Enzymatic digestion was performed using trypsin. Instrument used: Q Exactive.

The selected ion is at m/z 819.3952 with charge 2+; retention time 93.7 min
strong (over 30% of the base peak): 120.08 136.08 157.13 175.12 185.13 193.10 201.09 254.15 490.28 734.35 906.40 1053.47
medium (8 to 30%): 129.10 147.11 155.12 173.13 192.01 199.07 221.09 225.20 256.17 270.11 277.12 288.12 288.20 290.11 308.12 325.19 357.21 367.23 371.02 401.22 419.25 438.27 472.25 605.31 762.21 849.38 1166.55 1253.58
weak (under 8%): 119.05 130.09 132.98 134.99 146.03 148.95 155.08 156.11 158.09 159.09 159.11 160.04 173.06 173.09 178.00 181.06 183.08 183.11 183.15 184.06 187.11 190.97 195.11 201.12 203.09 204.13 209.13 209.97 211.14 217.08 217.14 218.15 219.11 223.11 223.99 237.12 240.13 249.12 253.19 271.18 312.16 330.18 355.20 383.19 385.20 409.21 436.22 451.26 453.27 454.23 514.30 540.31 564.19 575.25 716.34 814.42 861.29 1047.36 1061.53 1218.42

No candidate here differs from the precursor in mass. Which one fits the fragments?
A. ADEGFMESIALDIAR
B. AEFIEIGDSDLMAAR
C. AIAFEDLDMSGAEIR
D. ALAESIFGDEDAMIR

(D)
How many b and y ions does each candidate match? 1 for A, 2 for B, 4 for C and 14 for D.

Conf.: very strong
Fragment ions:
175.12 y(1)
288.20 y(2)
419.25 y(3)
490.28 y(4)
605.31 y(5)
734.35 y(6)
849.38 y(7)
906.40 y(8)
1053.47 y(9)
1166.55 y(10)
1253.58 y(11)
185.13 b(2)
256.17 b(3)
385.20 b(4)
158.09 y(1)-17
271.18 y(2)-17
716.34 y(6)-18
454.23 b(5)-18
157.13 a(2)
357.21 a(4)
173.06 int. GD
173.09 int. AE-28
173.13 int. SI-28
183.08 int. AE-18
183.11 int. SI-18
199.07 int. ES-18
201.09 int. AE
201.12 int. SI
203.09 int. AM
217.08 int. ES
270.11 int. AES-18
288.12 int. AES
120.08 imm. F